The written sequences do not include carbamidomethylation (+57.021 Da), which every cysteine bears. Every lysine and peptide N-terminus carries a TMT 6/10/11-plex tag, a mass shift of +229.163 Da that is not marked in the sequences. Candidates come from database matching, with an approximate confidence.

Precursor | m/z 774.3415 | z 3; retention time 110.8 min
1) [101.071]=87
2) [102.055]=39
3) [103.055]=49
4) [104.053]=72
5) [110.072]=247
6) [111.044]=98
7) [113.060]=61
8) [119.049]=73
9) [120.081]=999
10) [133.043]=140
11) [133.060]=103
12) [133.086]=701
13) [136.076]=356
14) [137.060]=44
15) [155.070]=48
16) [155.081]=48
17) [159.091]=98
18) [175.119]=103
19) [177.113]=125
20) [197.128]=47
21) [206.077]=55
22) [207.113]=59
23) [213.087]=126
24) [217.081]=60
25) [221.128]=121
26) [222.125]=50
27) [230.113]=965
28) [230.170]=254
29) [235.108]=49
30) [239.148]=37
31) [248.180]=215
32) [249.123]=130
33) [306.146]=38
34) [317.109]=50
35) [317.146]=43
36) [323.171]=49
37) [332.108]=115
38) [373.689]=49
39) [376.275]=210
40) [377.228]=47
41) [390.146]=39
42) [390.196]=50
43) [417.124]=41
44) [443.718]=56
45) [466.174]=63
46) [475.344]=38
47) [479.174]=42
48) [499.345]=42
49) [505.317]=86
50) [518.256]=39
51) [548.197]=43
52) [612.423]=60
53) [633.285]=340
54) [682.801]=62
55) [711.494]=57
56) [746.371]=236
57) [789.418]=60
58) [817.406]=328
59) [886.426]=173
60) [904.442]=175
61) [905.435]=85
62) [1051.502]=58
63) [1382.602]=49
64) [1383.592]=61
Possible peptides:
1. CQDLASFTDDMITFGCPN 99%
Theoretical neutral mass: 2320.0013 Da
Precursor error: +0.6 ppm
Bonds covered: 11 of 17
Protein: Complement C3 (C3, A0A8C0NYP3)
Location: 1696-1713
Stretches of unproven order: T8-D10, M11-G15
Annotation: 101.071 immonium Q, 104.053 immonium M, 120.081 immonium F, 133.043 immonium C(cam), 133.060 y1, 207.113 internal SF-CO, 213.087 y2-NH3, 217.081 internal TD, 221.128 internal FT-CO, 230.113 y2, 230.170 tag ion, 235.108 internal SF, 249.123 internal FT, 306.146 internal ASF, 332.108 internal TDD, 390.146 y3, 390.196 b1, 466.174 internal TFGC, 479.174 internal FTDD, 518.256 b2, 633.285 b3, 746.371 b4, 817.406 b5, 886.426 b6-H2O, 904.442 b6, 1051.502 b7, 1382.602 b10

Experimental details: The sample was prepared from Canis lupus familiaris. Conditions of this sample: material: cerebrospinal fluid; multiplexed groups: intervertebral disc herniation and healthy control, with pooled internal standard. Protease: trypsin. Note that the instrument was Q Exactive Plus.